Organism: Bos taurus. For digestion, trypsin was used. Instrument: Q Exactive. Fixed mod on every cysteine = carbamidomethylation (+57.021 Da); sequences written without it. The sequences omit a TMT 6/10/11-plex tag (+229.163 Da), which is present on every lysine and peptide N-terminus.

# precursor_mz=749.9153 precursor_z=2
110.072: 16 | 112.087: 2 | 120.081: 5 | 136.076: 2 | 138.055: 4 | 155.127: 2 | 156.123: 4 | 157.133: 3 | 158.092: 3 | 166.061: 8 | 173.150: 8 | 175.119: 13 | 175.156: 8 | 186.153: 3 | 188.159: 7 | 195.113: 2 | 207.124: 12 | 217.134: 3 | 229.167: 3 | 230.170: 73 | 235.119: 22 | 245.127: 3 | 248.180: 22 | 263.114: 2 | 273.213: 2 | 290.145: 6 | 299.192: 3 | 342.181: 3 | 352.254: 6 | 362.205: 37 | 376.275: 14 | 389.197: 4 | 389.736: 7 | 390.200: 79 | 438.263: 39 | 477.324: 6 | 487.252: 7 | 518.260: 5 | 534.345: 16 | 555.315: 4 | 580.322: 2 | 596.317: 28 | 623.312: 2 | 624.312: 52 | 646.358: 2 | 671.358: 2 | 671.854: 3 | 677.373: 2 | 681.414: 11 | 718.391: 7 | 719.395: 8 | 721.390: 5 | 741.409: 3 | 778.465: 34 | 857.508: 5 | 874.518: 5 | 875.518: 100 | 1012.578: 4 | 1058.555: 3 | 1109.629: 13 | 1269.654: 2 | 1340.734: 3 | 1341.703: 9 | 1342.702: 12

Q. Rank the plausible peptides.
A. CPHPPFGTK (0.99)

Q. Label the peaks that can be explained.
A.
| m/z | ion |
|---|---|
| 376.28 | y1 |
| 477.32 | y2 |
| 534.35 | y3 |
| 681.41 | y4 |
| 778.47 | y5 |
| 389.74 | y5 2+ |
| 875.52 | y6 |
| 438.26 | y6 2+ |
| 1012.58 | y7 |
| 1109.63 | y8 |
| 555.32 | y8 2+ |
| 390.20 | b1 |
| 487.25 | b2 |
| 624.31 | b3 |
| 857.51 | y6-H2O |
| 362.21 | a1 |
| 596.32 | a3 |
| 195.11 | int PP |
| 207.12 | int PH-CO |
| 217.13 | int PF-CO |
| 235.12 | int PH |
| 245.13 | int PF |
| 342.18 | int PPF |
| 110.07 | imm H |
| 120.08 | imm F |
| 230.17 | cleaved tag |